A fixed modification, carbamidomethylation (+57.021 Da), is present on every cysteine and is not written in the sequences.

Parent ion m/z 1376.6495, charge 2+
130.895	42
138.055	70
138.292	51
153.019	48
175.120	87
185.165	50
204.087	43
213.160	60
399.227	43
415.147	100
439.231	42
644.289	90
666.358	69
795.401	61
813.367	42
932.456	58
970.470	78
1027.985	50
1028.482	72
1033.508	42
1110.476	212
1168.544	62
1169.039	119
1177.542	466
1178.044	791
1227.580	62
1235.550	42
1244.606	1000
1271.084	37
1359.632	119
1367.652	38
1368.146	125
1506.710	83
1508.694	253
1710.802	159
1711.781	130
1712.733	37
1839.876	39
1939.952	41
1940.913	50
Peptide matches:
- VLADPSDDTKGFFDPNTHENLTYR | almost certain, 99%
Modifications: none
Theoretical neutral mass: 2751.2776 Da
Mass error: +2.5 ppm
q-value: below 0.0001
Neutral mass: 2751.284 Da
Fragment ions:
m/z 1244.606: y10
m/z 1178.044: y20++ isotope
m/z 1177.542: y20++
m/z 1508.694: b14
m/z 1710.802: y14
m/z 1368.146: prec-NH3++
m/z 1169.039: y20-H2O++ isotope
m/z 1359.632: y11
m/z 415.147: internal-DPSD
m/z 644.289: internal-PSDDTK
m/z 175.120: y1
m/z 1506.710: y12
m/z 970.470: y16++
m/z 1028.482: y17++ isotope
m/z 666.358: y5
m/z 1168.544: y20-H2O++
m/z 1227.580: y10-NH3
m/z 795.401: y6
m/z 213.160: b2
m/z 932.456: y7
m/z 185.165: a2
m/z 1027.985: y17++
m/z 399.227: b4
m/z 1033.508: y8
m/z 813.367: b8
m/z 439.231: y3
m/z 1939.952: y16
m/z 1367.652: prec-H2O++

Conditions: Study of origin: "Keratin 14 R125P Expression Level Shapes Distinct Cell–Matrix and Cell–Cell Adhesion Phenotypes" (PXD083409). This sample is of Homo sapiens origin. Cells grown 72 h, crosslinked with DTBP, lysed in RIPA, cell bodies washed off, adhesion complexes scraped, acetone-precipitated, in-gel trypsin digested; nanoLC-MS/MS (UltiMate 3000, Q Exactive HF, 60 min gradient), Mascot/Scaffold spectral counting. Sample conditions: material: integrin adhesion complexes from keratinocytes; time: 72 h culture; extract: DTBP-crosslinked integrin adhesion complex isolation, in-gel trypsin digestion. The digestion used trypsin. Instrument used: Q Exactive HF.